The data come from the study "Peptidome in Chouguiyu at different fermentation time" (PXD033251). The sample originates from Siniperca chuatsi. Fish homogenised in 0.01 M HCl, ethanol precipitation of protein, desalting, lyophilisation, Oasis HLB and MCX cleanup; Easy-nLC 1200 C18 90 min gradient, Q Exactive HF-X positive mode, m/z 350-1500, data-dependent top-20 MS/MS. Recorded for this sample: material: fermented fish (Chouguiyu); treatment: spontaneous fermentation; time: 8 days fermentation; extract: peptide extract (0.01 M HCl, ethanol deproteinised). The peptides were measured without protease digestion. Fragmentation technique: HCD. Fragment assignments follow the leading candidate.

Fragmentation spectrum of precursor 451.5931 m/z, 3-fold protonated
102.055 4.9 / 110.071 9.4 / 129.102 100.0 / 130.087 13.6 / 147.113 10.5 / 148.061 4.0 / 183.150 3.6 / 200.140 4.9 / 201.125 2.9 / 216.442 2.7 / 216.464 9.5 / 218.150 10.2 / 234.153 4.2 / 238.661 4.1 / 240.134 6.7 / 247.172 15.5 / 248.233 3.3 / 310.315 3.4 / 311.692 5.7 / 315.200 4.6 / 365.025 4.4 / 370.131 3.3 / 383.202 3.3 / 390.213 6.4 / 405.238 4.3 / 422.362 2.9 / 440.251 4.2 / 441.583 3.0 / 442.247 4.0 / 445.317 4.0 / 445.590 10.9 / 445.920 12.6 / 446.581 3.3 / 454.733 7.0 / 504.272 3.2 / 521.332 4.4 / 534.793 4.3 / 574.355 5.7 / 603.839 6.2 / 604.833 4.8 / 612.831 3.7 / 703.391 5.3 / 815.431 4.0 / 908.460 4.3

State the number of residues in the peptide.
The peptide is 11 residues long.

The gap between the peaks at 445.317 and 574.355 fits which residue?
A residue mass of 129.043, that of glutamate (E), matches the observed gap of 129.038.

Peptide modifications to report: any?
No, nothing to report.

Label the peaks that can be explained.
y1 = 147.113, y2 = 218.150, y4 = 445.317, y5 = 574.355, y6 = 703.391, y9^2 = 534.793, y10^2 = 612.831, b4 = 521.332, b6^2 = 390.213, b7 = 908.460, b7^2 = 454.733, b8^2 = 504.272, b10^2 = 603.839, y1-H2O = 129.102, y1-NH3 = 130.087, y2-H2O = 200.140, y2-NH3 = 201.125, b3-NH3 = 405.238, precursor-H2O^3 = 445.590, precursor-NH3^3 = 445.920, immonium E = 102.055, immonium H = 110.071

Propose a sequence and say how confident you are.
* KRHVEEEVKAK: near certain

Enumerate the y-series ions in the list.
y1, y2, y4, y5, y6, y9 and y10.

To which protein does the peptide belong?
Fast skeletal muscle myosin heavy chain isoform 2 (G0YU49), residues 1319 to 1329; the same sequence is also encoded elsewhere (other genes: 3).

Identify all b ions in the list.
b4, b6, b7, b8 and b10.